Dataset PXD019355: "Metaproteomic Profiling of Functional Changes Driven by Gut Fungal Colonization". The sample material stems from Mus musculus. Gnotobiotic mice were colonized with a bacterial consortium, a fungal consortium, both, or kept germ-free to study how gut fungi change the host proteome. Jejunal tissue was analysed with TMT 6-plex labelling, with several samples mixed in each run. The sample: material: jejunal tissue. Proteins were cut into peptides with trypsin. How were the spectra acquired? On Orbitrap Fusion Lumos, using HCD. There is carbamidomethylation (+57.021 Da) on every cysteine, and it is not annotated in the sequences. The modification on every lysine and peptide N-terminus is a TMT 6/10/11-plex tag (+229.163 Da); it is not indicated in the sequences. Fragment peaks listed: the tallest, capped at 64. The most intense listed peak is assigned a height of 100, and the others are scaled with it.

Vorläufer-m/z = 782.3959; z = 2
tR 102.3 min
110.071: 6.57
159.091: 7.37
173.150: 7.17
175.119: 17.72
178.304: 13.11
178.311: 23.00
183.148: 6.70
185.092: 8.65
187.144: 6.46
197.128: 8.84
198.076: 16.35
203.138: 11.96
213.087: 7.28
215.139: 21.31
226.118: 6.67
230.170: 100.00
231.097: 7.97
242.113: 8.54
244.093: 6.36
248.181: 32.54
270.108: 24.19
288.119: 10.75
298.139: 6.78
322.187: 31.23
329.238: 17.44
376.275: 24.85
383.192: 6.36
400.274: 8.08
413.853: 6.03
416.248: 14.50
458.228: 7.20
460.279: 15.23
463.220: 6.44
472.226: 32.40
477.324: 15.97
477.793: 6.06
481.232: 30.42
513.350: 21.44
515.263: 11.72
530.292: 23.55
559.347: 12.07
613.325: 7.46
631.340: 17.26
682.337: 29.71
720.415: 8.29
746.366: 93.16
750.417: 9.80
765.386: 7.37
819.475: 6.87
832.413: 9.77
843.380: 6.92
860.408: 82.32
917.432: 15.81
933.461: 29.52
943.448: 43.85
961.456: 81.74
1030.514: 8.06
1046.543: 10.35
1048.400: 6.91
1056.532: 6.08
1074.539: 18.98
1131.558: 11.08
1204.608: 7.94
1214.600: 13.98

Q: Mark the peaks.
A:
| m/z | ion |
|---|---|
| 203.14 | y2 |
| 416.25 | b1 |
| 530.29 | b2 |
| 631.34 | b3 |
| 746.37 | b4 |
| 860.41 | b5 |
| 961.46 | b6 |
| 1074.54 | b7 |
| 1131.56 | b8 |
| 613.33 | b3-H2O |
| 843.38 | b5-NH3 |
| 943.45 | b6-H2O |
| 1056.53 | b7-H2O |
| 1214.60 | b9-H2O |
| 832.41 | a5 |
| 933.46 | a6 |
| 1046.54 | a7 |
| 270.11 | GTE-H2O internal |
| 288.12 | GTE internal |
| 159.09 | Imm-W |
| 230.17 | whole tag |

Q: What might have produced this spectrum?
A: WNTDNTLGTEIA (confidence 99%)

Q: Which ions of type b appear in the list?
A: b1, b2, b3, b4, b5, b6, b7 and b8.

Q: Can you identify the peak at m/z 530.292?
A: The identity of the m/z 530.292 peak is b2: the first 2 residues (WN), charge 1+.

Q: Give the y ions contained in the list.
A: y2.